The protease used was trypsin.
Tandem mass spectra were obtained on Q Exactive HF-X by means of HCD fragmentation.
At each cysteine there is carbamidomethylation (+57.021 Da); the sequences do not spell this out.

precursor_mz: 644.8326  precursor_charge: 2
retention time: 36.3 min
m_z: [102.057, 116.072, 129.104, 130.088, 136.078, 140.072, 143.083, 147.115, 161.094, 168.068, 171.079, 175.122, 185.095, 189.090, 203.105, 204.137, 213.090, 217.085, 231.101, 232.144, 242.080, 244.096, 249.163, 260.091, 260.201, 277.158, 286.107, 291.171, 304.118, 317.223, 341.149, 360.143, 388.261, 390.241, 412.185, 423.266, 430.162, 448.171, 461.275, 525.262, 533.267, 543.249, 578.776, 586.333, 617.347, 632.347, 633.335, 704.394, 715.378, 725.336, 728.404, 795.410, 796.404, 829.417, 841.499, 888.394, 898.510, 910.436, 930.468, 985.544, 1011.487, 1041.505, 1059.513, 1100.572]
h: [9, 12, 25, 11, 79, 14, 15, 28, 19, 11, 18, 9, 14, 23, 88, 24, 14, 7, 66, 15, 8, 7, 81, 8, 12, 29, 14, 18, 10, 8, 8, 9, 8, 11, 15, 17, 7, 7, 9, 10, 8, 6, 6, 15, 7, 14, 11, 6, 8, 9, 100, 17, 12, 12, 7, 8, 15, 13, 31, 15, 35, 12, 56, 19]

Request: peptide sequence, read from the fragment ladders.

The precursor at m/z 644.8326 with charge 2+ has a neutral mass of 1287.651 Da.

The y series goes from the C-terminus, and its starting value is water plus a proton (19.018):
y1 147.115: +128.097 = K
y2 204.137: +57.022 = G
y3 317.223: +113.086 = L/I
y4 388.261: +71.038 = A
y? 728.404: +340.143 = an unread stretch
y? 898.510: +170.106 = tentatively A + V, or G + L/I, order unknown
y? 985.544: +87.034 = S
y? 1100.572: +115.028 = D
Gap between the last y ion and the whole peptide (MH+): 188.09 = tentatively S + T, order unknown

b ions: N-terminus first, starting mass one proton (1.007):
b2 189.090: +188.083 = tentatively S + T, order unknown
b3 304.118: +115.028 = D
b5 448.171: +144.053 = tentatively G + S, order unknown

The complement of y 898.510 lies 57.02 from b 448.171: G
The complement of y 728.404 lies 113.09 from b 448.171: L/I

Partial sequence: (188.083 Da)DSGL(340.143 Da)ALGK. I and L are not distinguished.

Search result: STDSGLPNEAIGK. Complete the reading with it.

ST weighs 188.080, for the gap of 188.083.
PNE weighs 340.138, for the gap of 340.143.
Total: 1287.631 Da calculated, 1287.651 Da from the precursor.

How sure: 99%
Fragment matches: 102.057 = imm. E; 129.104 = y1-H2O; 130.088 = y1-NH3; 147.115 = y1; 161.094 = a2; 171.079 = b2-H2O; 189.090 = b2; 204.137 = y2; 242.080 = int(DSG-H2O); 260.091 = int(DSG); 286.107 = b3-H2O; 304.118 = b3; 317.223 = y3; 341.149 = int(PNE); 388.261 = y4; 412.185 = int(PNEA); 430.162 = b5-H2O; 448.171 = b5; 543.249 = b6-H2O; 728.404 = y7; 898.510 = y9; 985.544 = y10; 1100.572 = y11